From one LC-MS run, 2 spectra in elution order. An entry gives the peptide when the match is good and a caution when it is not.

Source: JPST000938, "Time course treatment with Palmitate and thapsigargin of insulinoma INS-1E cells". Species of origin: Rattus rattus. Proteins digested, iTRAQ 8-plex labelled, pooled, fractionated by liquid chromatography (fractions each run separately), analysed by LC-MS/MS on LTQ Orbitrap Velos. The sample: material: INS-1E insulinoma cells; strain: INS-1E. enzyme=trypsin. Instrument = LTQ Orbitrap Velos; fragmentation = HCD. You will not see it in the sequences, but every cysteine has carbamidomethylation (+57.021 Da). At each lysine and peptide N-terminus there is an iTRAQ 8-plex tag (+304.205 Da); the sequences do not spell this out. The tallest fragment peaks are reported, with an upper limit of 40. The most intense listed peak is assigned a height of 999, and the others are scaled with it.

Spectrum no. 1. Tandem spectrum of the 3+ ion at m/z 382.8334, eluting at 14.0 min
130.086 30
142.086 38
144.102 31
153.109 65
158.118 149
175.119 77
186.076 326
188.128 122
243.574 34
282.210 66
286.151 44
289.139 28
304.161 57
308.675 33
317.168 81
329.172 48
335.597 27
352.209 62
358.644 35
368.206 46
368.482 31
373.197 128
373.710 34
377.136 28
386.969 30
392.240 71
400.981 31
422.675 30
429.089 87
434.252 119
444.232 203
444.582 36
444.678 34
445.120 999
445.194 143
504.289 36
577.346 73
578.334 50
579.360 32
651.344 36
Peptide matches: unknown

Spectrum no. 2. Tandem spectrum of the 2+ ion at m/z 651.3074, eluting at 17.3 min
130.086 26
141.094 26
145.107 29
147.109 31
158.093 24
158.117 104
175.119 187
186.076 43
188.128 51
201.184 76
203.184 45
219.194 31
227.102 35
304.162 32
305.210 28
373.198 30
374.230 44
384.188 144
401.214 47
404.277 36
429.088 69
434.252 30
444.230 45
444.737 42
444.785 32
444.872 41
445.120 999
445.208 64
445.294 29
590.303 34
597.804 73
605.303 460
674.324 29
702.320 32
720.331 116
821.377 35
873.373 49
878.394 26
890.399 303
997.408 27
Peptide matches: unidentified